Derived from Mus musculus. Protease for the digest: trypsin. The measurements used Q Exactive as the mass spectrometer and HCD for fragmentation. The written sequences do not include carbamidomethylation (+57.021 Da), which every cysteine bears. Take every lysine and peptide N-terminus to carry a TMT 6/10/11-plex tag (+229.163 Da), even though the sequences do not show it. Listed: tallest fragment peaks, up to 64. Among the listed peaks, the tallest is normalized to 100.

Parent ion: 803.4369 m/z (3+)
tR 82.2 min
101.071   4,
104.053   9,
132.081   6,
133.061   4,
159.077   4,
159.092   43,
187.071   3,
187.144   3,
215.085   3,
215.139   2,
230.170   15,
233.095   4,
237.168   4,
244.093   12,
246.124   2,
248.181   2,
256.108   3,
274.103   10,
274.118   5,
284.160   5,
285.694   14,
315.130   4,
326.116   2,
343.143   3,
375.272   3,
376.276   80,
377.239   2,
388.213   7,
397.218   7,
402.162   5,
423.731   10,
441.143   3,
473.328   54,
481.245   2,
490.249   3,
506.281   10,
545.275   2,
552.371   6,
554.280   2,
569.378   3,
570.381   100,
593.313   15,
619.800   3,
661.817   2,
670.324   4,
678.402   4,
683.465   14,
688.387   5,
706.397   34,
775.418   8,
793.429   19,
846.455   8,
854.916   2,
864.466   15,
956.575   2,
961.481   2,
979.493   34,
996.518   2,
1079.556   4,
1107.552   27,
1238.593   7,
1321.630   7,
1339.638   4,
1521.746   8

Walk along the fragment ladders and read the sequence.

Precursor m/z = 803.4369, charge = 3+, neutral mass = 2407.289 Da.

y ions, from the C-terminus, starting at water plus a proton (19.018):
y1 376.276: +357.258 = K(+229.16)
y2 473.328: +97.052 = P
y3 570.381: +97.053 = P
y4 683.465: +113.084 = L/I
y6 956.575: +273.110 = a gap that fits C(+57.02) + L/I, or S + W (order open)
The gap from the last y ion to the whole peptide (MH+) is 1451.72, which corresponds to a stretch of undetermined residues

With a proton (1.007) as the starting point, the b ladder from the N-terminus reads:
b1 377.239: +376.232 = F with the terminal +229.16
b2 506.281: +129.042 = E
b3 593.313: +87.032 = S
b4 706.397: +113.084 = L/I
b5 793.429: +87.032 = S
b6 864.466: +71.037 = A
b7 979.493: +115.027 = D
b8 1107.552: +128.059 = Q
b9 1238.593: +131.041 = M
b10 1339.638: +101.045 = T

The complement of y 956.575 lies 113.09 from b 1339.638: L/I

Partial sequence: FESLSADQMTL[273.110 Da]LPPK. Mass does not tell L from I, so L stands for either.

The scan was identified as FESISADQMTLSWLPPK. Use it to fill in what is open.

273.110 Da is SW, whose residues add up to 273.111.
Total: 2407.286 Da calculated, 2407.289 Da from the precursor.

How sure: 0.99
Marked peaks: 376.28 is y1 | 473.33 is y2 | 237.17 is y2 2+ | 570.38 is y3 | 285.69 is y3 2+ | 683.47 is y4 | 956.58 is y6 | 377.24 is b1 | 506.28 is b2 | 593.31 is b3 | 706.40 is b4 | 793.43 is b5 | 864.47 is b6 | 979.49 is b7 | 1107.55 is b8 | 1238.59 is b9 | 1339.64 is b10 | 552.37 is y3-H2O | 688.39 is b4-H2O | 775.42 is b5-H2O | 846.46 is b6-H2O | 961.48 is b7-H2O | 1321.63 is b10-H2O | 1521.75 is b12-H2O | 678.40 is a4 | 1079.56 is a8 | 159.08 is internal SA | 187.07 is internal AD | 187.14 is internal TL-CO | 215.09 is internal MT-H2O | 215.14 is internal TL | 233.10 is internal MT | 244.09 is internal DQ | 246.12 is internal SW-CO | 256.11 is internal SW-H2O | 274.10 is internal SAD | 274.12 is internal SW | 315.13 is internal ADQ | 402.16 is internal SADQ | 101.07 is immonium Q | 104.05 is immonium M | 159.09 is immonium W | 230.17 is intact tag